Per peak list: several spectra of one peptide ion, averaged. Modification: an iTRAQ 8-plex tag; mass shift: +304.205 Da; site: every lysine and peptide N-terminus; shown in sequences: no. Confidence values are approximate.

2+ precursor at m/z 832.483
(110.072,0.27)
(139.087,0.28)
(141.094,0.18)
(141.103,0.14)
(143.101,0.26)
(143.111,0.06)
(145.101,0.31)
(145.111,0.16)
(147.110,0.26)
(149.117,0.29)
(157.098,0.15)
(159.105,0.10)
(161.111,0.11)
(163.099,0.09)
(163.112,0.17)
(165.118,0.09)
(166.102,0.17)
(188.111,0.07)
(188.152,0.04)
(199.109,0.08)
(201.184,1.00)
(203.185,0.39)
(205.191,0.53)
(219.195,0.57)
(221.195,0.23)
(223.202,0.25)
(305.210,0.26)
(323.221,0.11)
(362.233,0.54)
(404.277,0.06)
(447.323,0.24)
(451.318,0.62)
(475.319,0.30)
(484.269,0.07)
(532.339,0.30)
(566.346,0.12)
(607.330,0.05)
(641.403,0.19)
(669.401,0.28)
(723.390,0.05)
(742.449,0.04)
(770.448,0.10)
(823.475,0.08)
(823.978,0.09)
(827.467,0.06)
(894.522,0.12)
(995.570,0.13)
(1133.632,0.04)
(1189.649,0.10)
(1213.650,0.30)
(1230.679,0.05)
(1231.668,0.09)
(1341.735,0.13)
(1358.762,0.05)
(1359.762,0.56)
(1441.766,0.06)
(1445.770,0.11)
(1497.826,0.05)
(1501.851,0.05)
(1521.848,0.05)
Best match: GLGHTGGTLDK (99%)
Mods: only the fixed ones
Explained intensity: 37%
Taxon: Escherichia coli
Stretches of unproven order: G7-L9
Assignments: 451.318 -> y1; 362.233 -> b1; 1213.650 -> b10; 532.339 -> b3; 475.319 -> b2; 669.401 -> b4; 110.072 -> imm H; 305.210 -> intact tag; 447.323 -> a2; 641.403 -> a4; 995.570 -> y7; 894.522 -> y6; 566.346 -> y2; 770.448 -> b5; 1189.649 -> y9; 823.978 -> precursor-NH3^2; 823.475 -> precursor-H2O^2; 484.269 -> b8-H2O^2; 827.467 -> b6; 607.330 -> b10^2; 742.449 -> a5

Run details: Origin (species): Escherichia coli. The technique used to fragment the peptides was HCD.